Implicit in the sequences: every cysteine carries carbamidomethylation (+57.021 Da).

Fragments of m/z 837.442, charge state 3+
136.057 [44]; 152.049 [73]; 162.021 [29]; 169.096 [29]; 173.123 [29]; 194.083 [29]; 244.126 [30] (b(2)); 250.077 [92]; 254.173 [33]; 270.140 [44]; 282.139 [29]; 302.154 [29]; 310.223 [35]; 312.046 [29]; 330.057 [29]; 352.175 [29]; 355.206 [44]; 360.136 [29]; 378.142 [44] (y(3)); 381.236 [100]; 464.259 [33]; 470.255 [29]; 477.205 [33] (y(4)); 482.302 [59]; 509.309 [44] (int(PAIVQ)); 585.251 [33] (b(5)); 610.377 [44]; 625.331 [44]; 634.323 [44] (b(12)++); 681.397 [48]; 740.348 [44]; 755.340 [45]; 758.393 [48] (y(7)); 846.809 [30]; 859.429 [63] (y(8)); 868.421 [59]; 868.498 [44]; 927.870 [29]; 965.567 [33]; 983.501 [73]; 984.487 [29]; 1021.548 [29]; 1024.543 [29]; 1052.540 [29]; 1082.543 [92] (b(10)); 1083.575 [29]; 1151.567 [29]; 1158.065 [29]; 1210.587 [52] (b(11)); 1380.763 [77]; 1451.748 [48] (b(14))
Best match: DKPEDAVLDVQGIATVTPAIVQAC (0.90)
Formula: C108H180N28O38S; Bond coverage: 10 of 23; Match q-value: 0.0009; Neutral mass: 2509.304 Da; Specificity: one end was not made by the enzyme; Residues the ladder does not order: D1-K2, P3-D5, A6-V10, I13-A14, T15-V16, P18-I20, Q22-C24

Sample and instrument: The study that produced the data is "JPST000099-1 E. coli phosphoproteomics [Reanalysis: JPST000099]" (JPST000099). Material from Escherichia coli was analysed. Recorded for this sample: extract: phosphopeptide enrichment. Digest: trypsin. Acquisition was done on TripleTOF 5600.